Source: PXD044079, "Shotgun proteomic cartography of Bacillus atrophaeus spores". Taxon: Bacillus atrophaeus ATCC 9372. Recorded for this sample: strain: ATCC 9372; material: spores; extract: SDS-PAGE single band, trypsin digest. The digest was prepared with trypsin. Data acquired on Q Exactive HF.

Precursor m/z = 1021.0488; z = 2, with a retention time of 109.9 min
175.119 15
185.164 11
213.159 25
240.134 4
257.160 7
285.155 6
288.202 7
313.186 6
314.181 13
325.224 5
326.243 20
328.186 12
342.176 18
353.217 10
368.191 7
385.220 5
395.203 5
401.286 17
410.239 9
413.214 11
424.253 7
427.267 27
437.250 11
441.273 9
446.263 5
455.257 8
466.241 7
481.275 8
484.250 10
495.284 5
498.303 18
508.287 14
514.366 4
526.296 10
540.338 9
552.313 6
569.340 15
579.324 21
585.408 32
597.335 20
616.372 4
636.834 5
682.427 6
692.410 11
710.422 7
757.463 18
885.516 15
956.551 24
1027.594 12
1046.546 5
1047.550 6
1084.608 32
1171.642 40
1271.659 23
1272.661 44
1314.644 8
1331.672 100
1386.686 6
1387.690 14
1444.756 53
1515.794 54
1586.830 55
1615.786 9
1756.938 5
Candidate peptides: {"GGGLGIAAIC[+57.0215]SGAAQGDAILIR": 0.99}
Calculated monoisotopic mass: 2040.0786 Da
Error: +2.2 ppm
Species: Bacillus atrophaeus
Residues whose order the peaks leave open: G1-L4, G16-D17
Peak labels:
175.119 15 y1
185.164 11 none
213.159 25 none
240.134 4 none
257.160 7 a4
285.155 6 b4
288.202 7 y2
313.186 6 internal GIAA
314.181 13 a5
325.224 5 none
326.243 20 none
328.186 12 none
342.176 18 b5
353.217 10 none
368.191 7 none
385.220 5 none
395.203 5 none
401.286 17 y3
410.239 9 none
413.214 11 none
424.253 7 none
427.267 27 a6
437.250 11 b6-H2O
441.273 9 none
446.263 5 none
455.257 8 b6
466.241 7 none
481.275 8 none
484.250 10 none
495.284 5 none
498.303 18 a7
508.287 14 b7-H2O
514.366 4 y4
526.296 10 b7
540.338 9 none
552.313 6 none
569.340 15 a8
579.324 21 b8-H2O
585.408 32 y5
597.335 20 b8
616.372 4 none
636.834 5 none
682.427 6 y6-H2O
692.410 11 b9-H2O
710.422 7 b9
757.463 18 y7
885.516 15 y8
956.551 24 y9
1027.594 12 y10
1046.546 5 none
1047.550 6 none
1084.608 32 y11
1171.642 40 y12
1271.659 23 none
1272.661 44 none
1314.644 8 y13-NH3
1331.672 100 y13
1386.686 6 none
1387.690 14 none
1444.756 53 y14
1515.794 54 y15
1586.830 55 y16
1615.786 9 none
1756.938 5 y18